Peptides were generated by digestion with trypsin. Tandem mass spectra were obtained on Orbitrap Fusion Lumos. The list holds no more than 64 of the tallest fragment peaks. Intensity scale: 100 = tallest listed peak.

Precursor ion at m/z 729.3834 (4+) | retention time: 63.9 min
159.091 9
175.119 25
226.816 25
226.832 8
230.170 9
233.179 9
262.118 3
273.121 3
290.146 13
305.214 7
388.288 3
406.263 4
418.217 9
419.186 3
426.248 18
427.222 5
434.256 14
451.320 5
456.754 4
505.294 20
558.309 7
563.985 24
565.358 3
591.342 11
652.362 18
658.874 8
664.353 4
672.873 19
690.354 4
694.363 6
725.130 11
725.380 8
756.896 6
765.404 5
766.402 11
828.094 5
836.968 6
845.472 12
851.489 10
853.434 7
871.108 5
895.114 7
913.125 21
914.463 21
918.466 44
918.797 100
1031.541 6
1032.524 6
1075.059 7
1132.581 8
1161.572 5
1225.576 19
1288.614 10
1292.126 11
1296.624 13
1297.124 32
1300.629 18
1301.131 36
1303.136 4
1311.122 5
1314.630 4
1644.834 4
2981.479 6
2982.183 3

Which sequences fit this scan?
(tmtpro)-EAFNSAWDQYK(tmtpro)DK(tmtpro)EDR
Match confidence: very strong
Could also be: none

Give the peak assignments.
175.119,y1 +R
290.146,y2 +D
419.186,y3 +E
851.489,y4 +K(tmtpro)
426.248,y4^2+
845.472,y8^2+
563.985,y8^3+
664.353,y10^3+ +WD
1031.541,y11^2+ +A
1075.059,y12^2+ +S
434.256,b1 +(tmtpro)-E
505.294,b2 +A
652.362,b3 +F
766.402,b4 +N
853.434,b5 +S
1225.576,b8 +AWD
1032.524,b12^2+
273.121,y2-17
406.263,a1
725.130,prec-17^4+
159.091,imm. W
305.214,tag ion
725.380,prec-17^4+ iso1

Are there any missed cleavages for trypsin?
Yes, 2; the enzyme did not cut after K11 and K13.

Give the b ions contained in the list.
b1, b2, b3, b4, b5, b8 and b12.

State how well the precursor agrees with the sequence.
m/z calculated: 729.3842. Resulting error: -1.2 ppm.